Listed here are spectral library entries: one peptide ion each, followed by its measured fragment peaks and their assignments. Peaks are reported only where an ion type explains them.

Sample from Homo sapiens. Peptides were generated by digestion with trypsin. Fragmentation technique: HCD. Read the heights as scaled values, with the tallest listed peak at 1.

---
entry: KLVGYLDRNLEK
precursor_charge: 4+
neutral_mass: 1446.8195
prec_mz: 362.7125
moz: [101.11, 102.06, 129.10, 130.09, 130.10, 136.08, 147.11, 214.19, 224.18, 225.16, 242.19, 258.15, 270.18, 276.15, 323.24, 330.20, 341.25, 370.28, 380.26, 381.25, 385.22, 386.18, 387.71, 398.28, 444.25, 499.26, 513.28, 525.78, 533.35, 561.34, 659.39, 757.39, 774.41]
RelativeIntensity: [0.026, 0.095, 0.514, 0.270, 0.029, 1.000, 0.251, 0.020, 0.030, 0.026, 0.056, 0.069, 0.021, 0.033, 0.041, 0.047, 0.053, 0.056, 0.033, 0.038, 0.026, 0.070, 0.197, 0.238, 0.199, 0.143, 0.034, 0.020, 0.032, 0.113, 0.023, 0.025, 0.043]
label: ["a(1)", "Imm-E", "y(1)-H2O", "y(1)-NH3", "y(1)-H2O isotope", "Imm-Y", "y(1)", "a(2)", "b(2)-H2O", "b(2)-NH3", "b(2)", "y(2)-H2O", "int. LVG", "y(2)", "b(3)-H2O", "y(5)^2", "b(3)", "a(4)", "b(4)-H2O", "b(4)-NH3", "int. LDR", "int. DRN", "y(6)^2", "b(4)", "y(7)^2", "int. LDRN", "int. RNLE", "y(8)^2", "a(5)", "b(5)", "y(5)", "y(6)-NH3", "y(6)"]
Confidence: confident

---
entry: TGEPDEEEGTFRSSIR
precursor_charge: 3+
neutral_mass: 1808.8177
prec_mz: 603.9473
moz: [102.06, 131.08, 141.07, 159.08, 175.12, 185.09, 187.07, 209.09, 213.09, 227.10, 245.08, 260.12, 270.11, 288.12, 342.13, 462.26, 471.17, 508.24, 526.78, 582.29, 591.30, 646.81, 655.82, 704.33, 704.83, 713.33, 752.86, 753.35, 761.86, 817.38, 826.38, 854.89, 906.48, 1035.52]
RelativeIntensity: [0.152, 0.101, 0.018, 0.347, 0.067, 0.035, 0.069, 0.035, 0.054, 0.013, 0.021, 0.026, 0.034, 0.115, 0.020, 0.117, 0.014, 0.358, 0.092, 0.013, 0.129, 0.051, 0.285, 0.021, 0.023, 0.271, 0.030, 0.047, 1.000, 0.035, 0.038, 0.092, 0.018, 0.014]
label: ["Imm-E", "a(2)", "b(2)-H2O", "b(2)", "y(1)", "int. PD-CO", "int. GE", "int. EP-H2O", "int. PD", "int. EP", "int. DE", "a(3)", "b(3)-H2O", "b(3)", "int. EPD", "y(8)^2", "int. EPDE", "y(13)^3", "y(9)^2", "y(10)-H2O^2", "y(10)^2", "y(11)-H2O^2", "y(11)^2", "y(12)-H2O^2", "y(12)-H2O^2 isotope", "y(12)^2", "y(13)-H2O^2", "y(13)-NH3^2", "y(13)^2", "y(14)-H2O^2", "y(14)^2", "y(15)^2", "y(8)-NH3", "y(9)-NH3"]
Confidence: confident